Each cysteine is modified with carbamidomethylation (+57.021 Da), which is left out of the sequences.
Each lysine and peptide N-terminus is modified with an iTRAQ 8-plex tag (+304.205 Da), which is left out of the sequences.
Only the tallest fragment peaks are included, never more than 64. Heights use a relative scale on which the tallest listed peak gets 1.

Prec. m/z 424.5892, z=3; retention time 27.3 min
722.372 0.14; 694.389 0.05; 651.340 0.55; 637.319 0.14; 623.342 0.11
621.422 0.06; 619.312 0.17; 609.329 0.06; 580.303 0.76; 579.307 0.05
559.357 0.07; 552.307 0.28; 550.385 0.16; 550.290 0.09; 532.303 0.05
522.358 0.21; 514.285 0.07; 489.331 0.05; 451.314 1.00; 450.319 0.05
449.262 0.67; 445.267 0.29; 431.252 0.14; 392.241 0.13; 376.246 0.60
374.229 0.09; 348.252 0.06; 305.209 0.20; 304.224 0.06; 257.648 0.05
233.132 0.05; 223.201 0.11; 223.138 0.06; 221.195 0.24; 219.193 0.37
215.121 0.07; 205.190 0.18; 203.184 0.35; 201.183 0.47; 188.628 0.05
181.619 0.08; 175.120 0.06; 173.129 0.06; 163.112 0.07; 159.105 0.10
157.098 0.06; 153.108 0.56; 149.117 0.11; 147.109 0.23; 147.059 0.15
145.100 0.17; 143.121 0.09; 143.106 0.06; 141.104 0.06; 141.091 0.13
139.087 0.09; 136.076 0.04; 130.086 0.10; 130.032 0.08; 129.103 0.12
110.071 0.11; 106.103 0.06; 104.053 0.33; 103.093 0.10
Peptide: SGMAAVK
Match confidence: 99%
Runners-up: n/a
Molecular formula: C41[13C]14H98N14[15N]2O15S
Precursor error: -5.6 ppm
Share of listed intensity explained: 40%
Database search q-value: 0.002
Assignments: 451.314 = y1, 550.385 = y2, 621.422 = y3, 392.241 = b1, 449.262 = b2, 580.303 = b3, 651.340 = b4, 722.372 = b5, 431.252 = b2-H2O, 552.307 = a3, 623.342 = a4, 104.053 = imm. M, 305.209 = cleaved tag

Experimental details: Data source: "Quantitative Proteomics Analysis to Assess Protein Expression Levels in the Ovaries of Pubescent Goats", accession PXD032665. The specimen is from Capra hircus. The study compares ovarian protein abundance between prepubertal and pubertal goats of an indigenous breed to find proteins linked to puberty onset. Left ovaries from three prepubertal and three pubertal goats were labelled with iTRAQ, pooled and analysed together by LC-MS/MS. Sample conditions: strain: Anhui white goat; material: ovary; itraq mix: prepubertal and pubertal ovaries. The digestion used trypsin. Recorded on Q Exactive HF.